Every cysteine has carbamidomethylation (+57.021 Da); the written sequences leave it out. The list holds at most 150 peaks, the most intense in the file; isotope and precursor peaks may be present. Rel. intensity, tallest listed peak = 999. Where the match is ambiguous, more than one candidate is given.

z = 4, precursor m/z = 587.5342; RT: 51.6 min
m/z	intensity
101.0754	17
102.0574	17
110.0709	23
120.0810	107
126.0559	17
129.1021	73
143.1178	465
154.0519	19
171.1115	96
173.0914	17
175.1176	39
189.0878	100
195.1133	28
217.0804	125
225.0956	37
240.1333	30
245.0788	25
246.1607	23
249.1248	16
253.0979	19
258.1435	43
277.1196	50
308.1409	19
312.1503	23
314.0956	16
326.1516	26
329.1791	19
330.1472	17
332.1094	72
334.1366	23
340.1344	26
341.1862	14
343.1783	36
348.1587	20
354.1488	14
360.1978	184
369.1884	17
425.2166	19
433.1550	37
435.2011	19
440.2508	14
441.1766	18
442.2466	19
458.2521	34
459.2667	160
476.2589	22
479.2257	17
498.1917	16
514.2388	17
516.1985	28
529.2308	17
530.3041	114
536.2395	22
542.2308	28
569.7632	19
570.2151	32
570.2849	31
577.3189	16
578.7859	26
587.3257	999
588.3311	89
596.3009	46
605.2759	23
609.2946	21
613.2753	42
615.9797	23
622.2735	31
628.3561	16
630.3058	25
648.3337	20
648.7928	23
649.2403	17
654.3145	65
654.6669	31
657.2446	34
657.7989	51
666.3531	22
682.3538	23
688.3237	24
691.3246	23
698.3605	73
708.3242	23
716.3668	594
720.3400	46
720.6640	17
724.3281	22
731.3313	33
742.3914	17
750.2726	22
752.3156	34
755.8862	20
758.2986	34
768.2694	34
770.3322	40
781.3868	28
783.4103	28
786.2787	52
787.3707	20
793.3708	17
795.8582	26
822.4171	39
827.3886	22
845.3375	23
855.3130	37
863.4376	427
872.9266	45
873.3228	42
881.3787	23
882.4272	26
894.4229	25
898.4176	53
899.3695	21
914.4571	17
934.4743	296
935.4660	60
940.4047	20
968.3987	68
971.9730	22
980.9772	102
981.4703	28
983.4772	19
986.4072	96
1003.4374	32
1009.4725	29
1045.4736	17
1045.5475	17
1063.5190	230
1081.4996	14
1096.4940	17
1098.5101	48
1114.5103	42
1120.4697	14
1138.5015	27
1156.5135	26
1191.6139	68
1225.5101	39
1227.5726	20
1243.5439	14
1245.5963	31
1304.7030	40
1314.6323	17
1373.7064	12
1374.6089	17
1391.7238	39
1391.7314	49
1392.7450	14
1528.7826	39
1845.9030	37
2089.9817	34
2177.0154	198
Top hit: GLSEDTTDHSLKEAFEGAVNAR, probability 0.99
Modified residues: none
Molecular formula: C98H155N29O38
Precursor mass error: -0.5 ppm
Bond coverage: 19 of 21
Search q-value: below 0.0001
Order taken from the database: G1-L2, E16-G17
Annotated peaks:
- y7, 716.3668
- a2, 143.1178
- y8, 863.4376
- y9, 934.4743
- y10, 1063.5190
- y20, 2177.0154
- y3, 360.1978
- y4, 459.2667
- int SE, 217.0804
- y5, 530.3041
- imm F, 120.0810
- y18^2, 980.9772
- int SE-28, 189.0878
- b2, 171.1115
- y7-18, 698.3605
- int SED, 332.1094
- y11, 1191.6139
- y18^3, 654.3145
- int FE, 277.1196
- y13, 1391.7314
- y11^2, 596.3009
- y16^2, 872.9266
- b3, 258.1435
- y12, 1304.7030
- y15^2, 822.4171
- y14, 1528.7826
- y1, 175.1176
- y17, 1845.9030
- int SEDT, 433.1550
- y3-17, 343.1783
- y19, 2089.9817
- b3-18, 240.1333
- y18^2 13C, 981.4703
- b11-18, 1138.5015
- b11, 1156.5135
- int ED, 245.0788
- y2, 246.1607
- imm H, 110.0709
- y17^3, 615.9797
- y18-18^2, 971.9730
- y14-18^2, 755.8862
- int KEA, 329.1791
- y4-17, 442.2466
- b11-18^2, 569.7632
- y17-18^2, 914.4571
- y19^2, 1045.4736
- int SED-18, 314.0956
- int FE-28, 249.1248
- y13 13C, 1392.7450
- y13-18, 1373.7064

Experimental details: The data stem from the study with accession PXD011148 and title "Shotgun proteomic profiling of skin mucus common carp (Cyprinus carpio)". Sampled organism(s): Cyprinus carpio. Sample details: material: skin mucus; treatment: Ichthyophthirius multifiliis exposure by cohabitation; time: 9 days post-exposure; group: exposed 9 days. Digestion protease: trypsin. Tandem mass spectra were obtained on TripleTOF 5600.